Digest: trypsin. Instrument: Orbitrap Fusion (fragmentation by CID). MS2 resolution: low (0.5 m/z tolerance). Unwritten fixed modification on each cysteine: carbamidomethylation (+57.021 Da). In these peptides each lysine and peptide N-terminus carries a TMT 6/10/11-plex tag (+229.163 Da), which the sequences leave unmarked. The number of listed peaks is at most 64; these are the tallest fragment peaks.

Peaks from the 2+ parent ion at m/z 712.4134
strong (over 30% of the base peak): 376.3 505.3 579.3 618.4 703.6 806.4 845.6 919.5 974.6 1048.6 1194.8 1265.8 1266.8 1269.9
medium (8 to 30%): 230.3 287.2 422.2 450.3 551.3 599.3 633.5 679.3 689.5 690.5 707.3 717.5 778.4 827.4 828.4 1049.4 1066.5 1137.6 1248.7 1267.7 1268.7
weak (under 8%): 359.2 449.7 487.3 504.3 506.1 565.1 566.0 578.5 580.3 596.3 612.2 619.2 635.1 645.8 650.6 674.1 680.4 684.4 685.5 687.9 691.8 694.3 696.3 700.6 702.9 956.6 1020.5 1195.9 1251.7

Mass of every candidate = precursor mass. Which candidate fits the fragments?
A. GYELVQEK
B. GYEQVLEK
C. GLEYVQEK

B, GYEQVLEK. Matches (b and y ions) = 12 for A, 16 for B and 7 for C.

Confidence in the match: near certain, 99%
Fragment ions: 376.3 = y1 | 505.3 = y2 | 618.4 = y3 | 717.5 = y4 | 845.6 = y5 | 974.6 = y6 | 1137.6 = y7 | 287.2 = b1 | 450.3 = b2 | 579.3 = b3 | 707.3 = b4 | 806.4 = b5 | 919.5 = b6 | 1048.6 = b7 | 487.3 = y2-H2O | 956.6 = y6-H2O | 689.5 = b4-H2O | 422.2 = a2 | 551.3 = a3 | 778.4 = a5 | 1020.5 = a7 | 703.6 = precursor-H2O++ | 580.3 = b3 iso1 | 619.2 = y3 iso1